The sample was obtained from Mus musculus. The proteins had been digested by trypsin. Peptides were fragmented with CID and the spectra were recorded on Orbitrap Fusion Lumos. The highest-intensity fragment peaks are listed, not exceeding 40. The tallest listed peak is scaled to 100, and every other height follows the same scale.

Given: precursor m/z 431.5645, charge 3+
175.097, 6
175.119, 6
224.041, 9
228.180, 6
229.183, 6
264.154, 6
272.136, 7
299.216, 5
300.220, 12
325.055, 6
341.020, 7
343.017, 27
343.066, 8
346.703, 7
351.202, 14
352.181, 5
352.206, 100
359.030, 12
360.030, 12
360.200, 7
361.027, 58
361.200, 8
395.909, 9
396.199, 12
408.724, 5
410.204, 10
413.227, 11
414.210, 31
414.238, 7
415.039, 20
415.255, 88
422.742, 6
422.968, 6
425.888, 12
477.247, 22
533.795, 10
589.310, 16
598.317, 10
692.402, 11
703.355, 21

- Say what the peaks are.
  {"y_1": 175.119, "y_5^2": 352.181, "y_2": 361.200, "y_6^2": 408.724, "b_7^2": 410.204, "parent-NH3^3": 425.888, "b_4": 477.247, "y_8^2": 533.795, "y_4": 589.310, "y_9^2": 598.317, "y_5": 703.355}

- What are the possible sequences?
  PELHINDLWR 0.99

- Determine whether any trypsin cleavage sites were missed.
  No site was missed.

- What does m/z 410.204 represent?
  Peak at m/z 410.204, assigned b_7^2: the first 7 residues (PELHIND), charge 2+.

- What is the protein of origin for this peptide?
  Transcription elongation factor SPT6 (Supt6h, Q62383), residues 386 to 395.

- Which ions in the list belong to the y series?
  y1, y2, y4, y5, y6, y8 and y9.